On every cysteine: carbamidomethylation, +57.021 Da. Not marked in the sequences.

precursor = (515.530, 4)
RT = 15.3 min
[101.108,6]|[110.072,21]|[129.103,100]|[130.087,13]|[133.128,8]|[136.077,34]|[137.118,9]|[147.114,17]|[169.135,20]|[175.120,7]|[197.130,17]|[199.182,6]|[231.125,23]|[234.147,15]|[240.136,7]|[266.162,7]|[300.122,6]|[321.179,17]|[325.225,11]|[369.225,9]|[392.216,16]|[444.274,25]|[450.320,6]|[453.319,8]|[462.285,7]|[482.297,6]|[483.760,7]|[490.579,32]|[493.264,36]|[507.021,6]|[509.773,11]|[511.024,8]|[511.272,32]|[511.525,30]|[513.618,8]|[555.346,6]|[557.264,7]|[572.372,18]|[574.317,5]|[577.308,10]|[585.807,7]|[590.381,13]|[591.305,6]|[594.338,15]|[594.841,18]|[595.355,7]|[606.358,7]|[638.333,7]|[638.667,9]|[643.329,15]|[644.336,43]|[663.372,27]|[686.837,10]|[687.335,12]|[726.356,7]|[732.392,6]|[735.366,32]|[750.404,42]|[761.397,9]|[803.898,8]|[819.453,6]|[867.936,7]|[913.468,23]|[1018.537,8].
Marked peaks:
m/z 101.108: a1
m/z 110.072: immonium H
m/z 129.103: y1-H2O
m/z 130.087: y1-NH3
m/z 136.077: immonium Y
m/z 147.114: y1
m/z 169.135: int(PV-CO)
m/z 197.130: int(PV)
m/z 234.147: y2
m/z 266.162: int(KH)
m/z 300.122: int(PSD)
m/z 321.179: y3
m/z 325.225: b3
m/z 392.216: y4
m/z 453.319: b4
m/z 462.285: int(PVKH)
m/z 490.579: y14+++
m/z 493.264: y5
m/z 509.773: b9++
m/z 511.024: p-H2O++++
m/z 511.272: p-NH3++++
m/z 511.525: p-NH3++++ isotope
m/z 557.264: int(PSDEK)
m/z 572.372: b5-H2O
m/z 585.807: y11++
m/z 590.381: b5
m/z 638.333: b18+++
m/z 638.667: b18+++ isotope
m/z 644.336: y18+++
m/z 663.372: y7
m/z 686.837: y13++
m/z 687.335: y13++ isotope
m/z 726.356: y14-H2O++
m/z 732.392: y8-H2O
m/z 735.366: y14++
m/z 750.404: y8
m/z 803.898: y15++
m/z 867.936: y16++
m/z 913.468: y9
m/z 1018.537: b9
Shortlist: {"KPVKHPSDEKYSGLTASSK": "very high"}
Calculated monoisotopic mass: 2058.0746 Da; Share of listed intensity explained: 76%; Bond coverage: 15 of 18; Observed mass: 2058.091 Da

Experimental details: Taxon: Homo sapiens. The peptides come from proteins digested with trypsin. Fragment ions were generated by HCD.